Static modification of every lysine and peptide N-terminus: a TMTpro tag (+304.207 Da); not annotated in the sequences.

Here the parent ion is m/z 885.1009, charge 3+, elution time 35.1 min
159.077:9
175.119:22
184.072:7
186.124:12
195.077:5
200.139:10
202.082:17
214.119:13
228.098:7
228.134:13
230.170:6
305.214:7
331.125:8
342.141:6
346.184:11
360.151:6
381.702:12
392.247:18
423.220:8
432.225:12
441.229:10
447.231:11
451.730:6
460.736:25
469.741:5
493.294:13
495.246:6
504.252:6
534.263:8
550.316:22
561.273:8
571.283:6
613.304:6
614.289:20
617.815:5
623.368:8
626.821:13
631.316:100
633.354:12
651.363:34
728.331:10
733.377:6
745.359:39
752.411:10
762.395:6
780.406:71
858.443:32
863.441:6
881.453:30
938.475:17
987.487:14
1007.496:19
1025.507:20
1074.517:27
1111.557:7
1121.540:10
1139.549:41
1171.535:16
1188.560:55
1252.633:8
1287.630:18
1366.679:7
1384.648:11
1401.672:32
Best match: STGTETGSNINVNSELNPSTGNR (near certain, 99%)
Molecular formula: C100[13C]7H178N32[15N]2O44
Theoretical neutral mass: 2652.2912 Da
Backbone bonds with an ion: 21 of 22
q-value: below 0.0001
Source protein: Sister chromatid cohesion protein PDS5 homolog A (PDS5A, Q29RF7)
Location: 1159-1181
Organism: Homo sapiens
Peak labels: {"internal TG": 159.077, "y_1": 175.119, "internal SN-H2O": 184.072, "internal NV-CO": 186.124, "internal NI-CO": 200.139, "internal SN": 202.082, "internal NV": 214.119, "internal NI": 228.134, "tag ion": 305.214, "internal NSE": 331.125, "y_3": 346.184, "internal TGSN": 360.151, "b_1": 392.247, "y_4": 447.231, "b_2": 493.294, "y_5": 534.263, "b_3": 550.316, "y_6-H2O": 613.304, "y_6-NH3": 614.289, "a_4": 623.368, "y_6": 631.316, "b_4-H2O": 633.354, "b_4": 651.363, "y_7-NH3": 728.331, "y_7": 745.359, "a_5": 752.411, "b_5-H2O": 762.395, "b_5": 780.406, "y_8": 858.443, "b_6-H2O": 863.441, "b_6": 881.453, "b_7": 938.475, "y_9": 987.487, "b_8-H2O": 1007.496, "b_8": 1025.507, "y_10": 1074.517, "a_9": 1111.557, "b_9-H2O": 1121.540, "b_9": 1139.549, "y_11-NH3": 1171.535, "y_11": 1188.560, "b_10": 1252.633, "y_12": 1287.630, "b_11": 1366.679, "y_13-NH3": 1384.648, "y_13": 1401.672}

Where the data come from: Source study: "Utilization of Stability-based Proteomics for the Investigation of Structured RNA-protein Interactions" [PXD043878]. This sample is of Homo sapiens origin. Protein digestion was performed with trypsin. Which instrument and fragmentation? Orbitrap Exploris 480 and HCD.